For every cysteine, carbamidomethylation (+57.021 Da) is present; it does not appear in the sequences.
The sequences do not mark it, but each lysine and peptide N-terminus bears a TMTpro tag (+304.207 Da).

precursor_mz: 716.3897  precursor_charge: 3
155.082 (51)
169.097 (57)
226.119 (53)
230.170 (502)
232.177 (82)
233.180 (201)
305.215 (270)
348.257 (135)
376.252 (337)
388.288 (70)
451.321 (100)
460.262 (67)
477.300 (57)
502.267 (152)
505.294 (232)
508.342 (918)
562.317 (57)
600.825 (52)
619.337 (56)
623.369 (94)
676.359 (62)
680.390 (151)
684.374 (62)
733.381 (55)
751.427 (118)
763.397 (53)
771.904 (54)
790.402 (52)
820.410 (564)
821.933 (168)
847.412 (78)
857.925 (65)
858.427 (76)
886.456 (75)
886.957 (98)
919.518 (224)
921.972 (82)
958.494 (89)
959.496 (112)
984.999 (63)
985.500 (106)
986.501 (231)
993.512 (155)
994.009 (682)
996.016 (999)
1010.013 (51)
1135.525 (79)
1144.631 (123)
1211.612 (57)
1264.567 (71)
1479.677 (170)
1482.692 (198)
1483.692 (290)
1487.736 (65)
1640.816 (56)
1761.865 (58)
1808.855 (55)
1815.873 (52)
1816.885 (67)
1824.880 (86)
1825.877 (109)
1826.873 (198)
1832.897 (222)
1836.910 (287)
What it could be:
#1 AEGGGGGGRPGAPAAGDGK (99%)
Mods: only the fixed ones
Molecular formula: C77[13C]14H149N25[15N]4O30
Calculated monoisotopic mass: 2146.1376 Da
Matched intensity: 45%
Species: Homo sapiens
Neutral mass: 2146.147 Da
Peak assignments: internal PG at 155.082; internal AP at 169.097; internal PGA at 226.119; intact tag at 305.215; a1 at 348.257; b1 at 376.252; y1 at 451.321; y7^2 at 460.262; a2 at 477.300; b9^2 at 502.267; b2 at 505.294; y2 at 508.342; b3 at 562.317; b4 at 619.337; y3 at 623.369; b5 at 676.359; y4 at 680.390; b6 at 733.381; y5 at 751.427; b7 at 790.402; b17^2 at 820.410; y17^2 at 821.933; y18^2 at 886.456; y18^2 M+1 at 886.957; y7 at 919.518; b9-NH3 at 986.501; y10 at 1144.631; b12-NH3 at 1211.612

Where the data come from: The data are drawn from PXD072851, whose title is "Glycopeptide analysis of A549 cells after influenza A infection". The sample: organism: Homo sapiens; influenza A virus; strain: A549; material: cells; fraction: F13. The protease here was trypsin. Fragmentation type: HCD.